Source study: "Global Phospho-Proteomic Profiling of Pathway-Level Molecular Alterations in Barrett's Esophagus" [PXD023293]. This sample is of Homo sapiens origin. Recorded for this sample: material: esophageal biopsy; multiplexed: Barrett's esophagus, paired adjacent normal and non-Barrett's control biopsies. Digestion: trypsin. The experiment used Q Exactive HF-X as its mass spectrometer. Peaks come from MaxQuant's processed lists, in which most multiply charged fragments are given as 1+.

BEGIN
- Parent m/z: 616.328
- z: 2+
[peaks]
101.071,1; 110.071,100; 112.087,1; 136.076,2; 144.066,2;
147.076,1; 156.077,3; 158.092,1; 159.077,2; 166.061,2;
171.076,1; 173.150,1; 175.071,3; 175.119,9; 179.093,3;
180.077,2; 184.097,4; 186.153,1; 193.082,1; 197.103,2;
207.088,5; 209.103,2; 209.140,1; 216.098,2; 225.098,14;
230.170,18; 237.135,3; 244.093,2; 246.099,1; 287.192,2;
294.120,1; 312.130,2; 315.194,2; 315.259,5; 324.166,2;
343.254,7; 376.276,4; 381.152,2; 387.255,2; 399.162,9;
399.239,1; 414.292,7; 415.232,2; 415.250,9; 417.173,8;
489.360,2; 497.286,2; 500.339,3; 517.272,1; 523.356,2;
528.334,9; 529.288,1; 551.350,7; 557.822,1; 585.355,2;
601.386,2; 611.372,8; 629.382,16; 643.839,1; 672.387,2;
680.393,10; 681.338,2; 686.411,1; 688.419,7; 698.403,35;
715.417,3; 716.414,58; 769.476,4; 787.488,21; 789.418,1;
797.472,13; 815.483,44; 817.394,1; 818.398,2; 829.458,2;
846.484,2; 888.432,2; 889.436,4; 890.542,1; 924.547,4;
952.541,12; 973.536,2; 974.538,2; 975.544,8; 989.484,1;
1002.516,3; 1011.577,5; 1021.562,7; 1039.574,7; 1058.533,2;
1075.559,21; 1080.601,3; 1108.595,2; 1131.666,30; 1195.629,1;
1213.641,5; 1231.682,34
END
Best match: (+229.16)-GQLTSVHSSS, high, 99%
Modifications: a TMT 6/10/11-plex tag on the N-terminus; Molecular formula: C48[13C]4H87N14[15N]O19; Calculated mass: 1230.6407 Da; Intensity explained: 65%; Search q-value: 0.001; Source protein: Choline/ethanolamine kinase (CHKB, Q9Y259); Protein positions: 386-395; Measured neutral mass: 1230.641 Da; Residues the ladder does not order: none
Assigned peaks: 101.071 [Imm-Q] | 110.071 [Imm-H] | 175.071 [y2-18] | 193.082 [y2] | 197.103 [HS-28 internal] | 207.088 [HS-18 internal] | 209.140 [VH-28 internal] | 225.098 [HS internal] | 230.170 [intact tag] | 237.135 [VH internal] | 287.192 [b1] | 294.120 [HSS-18 internal] | 312.130 [HSS internal] | 324.166 [SVH internal] | 387.255 [a2] | 399.162 [y4-18] | 415.250 [b2] | 417.173 [y4] | 500.339 [a3] | 528.334 [b3] | 601.386 [a4] | 611.372 [b4-18] | 629.382 [b4] | 688.419 [a5] | 698.403 [b5-18] | 716.414 [b5] | 787.488 [a6] | 797.472 [b6-18] | 815.483 [b6] | 924.547 [a7] | 952.541 [b7] | 1011.577 [a8] | 1021.562 [b8-18] | 1039.574 [b8] | 1108.595 [b9-18]